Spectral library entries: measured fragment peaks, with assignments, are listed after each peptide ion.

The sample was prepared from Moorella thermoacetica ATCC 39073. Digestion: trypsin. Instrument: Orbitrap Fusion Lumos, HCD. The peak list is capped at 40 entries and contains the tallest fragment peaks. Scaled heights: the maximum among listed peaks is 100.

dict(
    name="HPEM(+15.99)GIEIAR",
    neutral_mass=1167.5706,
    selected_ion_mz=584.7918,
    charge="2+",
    data=[(110.072, 88, "immonium H"), (129.103, 19), (147.112, 10), (157.134, 15), (158.092, 9, "y1-17"), (175.119, 57, "y1"), (178.238, 11), (199.108, 17), (199.181, 20), (203.102, 10), (227.102, 18), (227.178, 14), (231.098, 33), (235.119, 70, "b2"), (240.098, 9), (254.150, 10), (258.109, 12), (292.130, 9), (346.151, 47, "b3-18"), (351.166, 11), (359.156, 36), (359.239, 14, "y3"), (370.245, 9), (466.228, 9), (472.242, 11), (484.265, 24, "y9-64^2"), (516.265, 24, "y9^2"), (543.789, 100), (552.795, 18, "prec-64^2"), (567.304, 15), (568.284, 12), (575.787, 32, "prec-18^2"), (658.389, 29, "y6"), (741.426, 58, "y7-64"), (805.421, 14, "y7"), (870.468, 55, "y8-64"), (884.483, 9), (934.460, 12, "y8"), (967.523, 64, "y9-64"), (1031.522, 18, "y9")]
)
Posterior probability: 99%

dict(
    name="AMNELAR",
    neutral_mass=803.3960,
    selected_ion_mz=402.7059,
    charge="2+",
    data=[(110.072, 9), (127.087, 61), (129.103, 7), (136.076, 76), (145.097, 6), (147.113, 7), (158.093, 10, "y1-17"), (159.077, 7), (169.134, 17), (175.091, 34, "a2"), (175.119, 54, "y1"), (198.087, 10), (201.123, 7), (203.084, 7, "b2"), (207.113, 73), (216.098, 8), (217.137, 7), (226.119, 9), (235.108, 66), (244.093, 12), (246.157, 10, "y2"), (250.153, 47), (274.104, 7), (288.203, 37), (297.193, 6), (306.149, 6), (325.186, 7), (342.216, 6, "y3-17"), (359.239, 15, "y3"), (452.262, 10), (482.273, 12), (488.284, 16, "y4"), (499.299, 100), (559.283, 14), (570.336, 50), (585.289, 14, "y5-17"), (602.326, 80, "y5"), (641.374, 37), (690.324, 6), (733.370, 8, "y6")]
)
Posterior probability: 99%

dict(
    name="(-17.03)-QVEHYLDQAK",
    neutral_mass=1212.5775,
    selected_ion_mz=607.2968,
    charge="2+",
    data=[(110.072, 37, "immonium H"), (129.102, 40, "y1-18"), (130.086, 24, "y1-17"), (136.076, 24, "immonium Y"), (143.118, 53), (147.113, 37, "y1"), (175.119, 46), (178.241, 32), (185.165, 21), (186.124, 42), (187.144, 25), (213.160, 27), (214.119, 69), (218.150, 22, "y2"), (223.108, 45), (251.103, 21), (313.187, 100), (322.139, 36, "b3-18"), (329.182, 25, "y3-17"), (346.209, 20, "y3"), (437.725, 45, "y7^2"), (449.213, 34, "a4"), (461.232, 22, "y4"), (477.210, 52, "b4"), (574.322, 29, "y5"), (612.278, 22, "a5"), (640.272, 47, "b5"), (662.347, 56), (717.357, 25), (717.862, 29), (737.385, 52, "y6"), (753.355, 25, "b6"), (761.416, 41), (868.383, 54, "b7"), (892.460, 26), (954.458, 20), (963.488, 30), (996.446, 31, "b8"), (1053.522, 19), (1067.475, 22, "b9")]
)
Posterior probability: 99%

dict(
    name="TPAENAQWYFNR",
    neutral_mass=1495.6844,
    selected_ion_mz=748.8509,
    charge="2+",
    data=[(120.081, 9, "immonium F"), (129.102, 18), (136.076, 17, "immonium Y"), (141.103, 15, "int(PA-28)"), (169.097, 27, "int(PA)"), (171.113, 45, "a2"), (175.119, 38, "y1"), (178.242, 21), (199.108, 39, "b2"), (215.139, 9), (228.135, 10), (252.134, 15, "b3-18"), (270.145, 34, "b3"), (285.156, 9), (289.161, 17, "y2"), (298.140, 27, "int(PAE)"), (310.215, 10), (314.151, 10), (399.188, 18, "b4"), (412.184, 11, "int(PAEN)"), (436.231, 26, "y3"), (556.287, 10), (599.292, 54, "y4"), (684.348, 14), (689.813, 17, "y11-17^2"), (698.329, 26, "y11^2"), (740.337, 11, "prec-17^2"), (785.372, 77, "y5"), (811.440, 15), (813.413, 9), (872.518, 25), (896.401, 15, "y6-17"), (913.432, 66, "y6"), (984.465, 67, "y7"), (1081.488, 13, "y8-17"), (1098.510, 100, "y8"), (1210.526, 14, "y9-17"), (1227.557, 80, "y9"), (1281.568, 13, "y10-17"), (1298.589, 94, "y10")]
)
Posterior probability: 99%

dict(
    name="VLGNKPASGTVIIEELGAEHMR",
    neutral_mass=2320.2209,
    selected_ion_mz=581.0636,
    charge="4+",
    data=[(129.103, 27), (175.119, 12, "y1"), (185.165, 94, "a2"), (199.181, 14), (213.160, 49, "b2"), (215.139, 11, "int(IE-28)"), (226.119, 12), (243.133, 14, "int(IE)"), (259.093, 9, "int(EE)"), (283.140, 10), (372.177, 12, "int(IEE)"), (394.688, 14), (407.206, 13, "y7^2"), (443.218, 17, "y3"), (451.230, 9), (454.255, 10, "b10-18^2"), (527.244, 13, "y9-18^2"), (536.246, 12, "y9^2"), (572.261, 15, "y4"), (592.792, 18, "y10^2"), (593.337, 9), (643.298, 16, "y5"), (649.334, 9, "y11^2"), (651.314, 10), (700.320, 100, "y6"), (749.432, 21, "b8-18"), (788.370, 13), (812.428, 17), (813.407, 48, "y7"), (836.465, 57), (905.463, 25, "y17^2"), (907.503, 14, "b10-18"), (925.512, 32, "b10"), (942.448, 39, "y8"), (949.547, 42), (1024.577, 11, "b11"), (1038.598, 11), (1071.490, 56, "y9"), (1184.575, 30, "y10"), (1297.659, 15, "y11")]
)
Posterior probability: 99%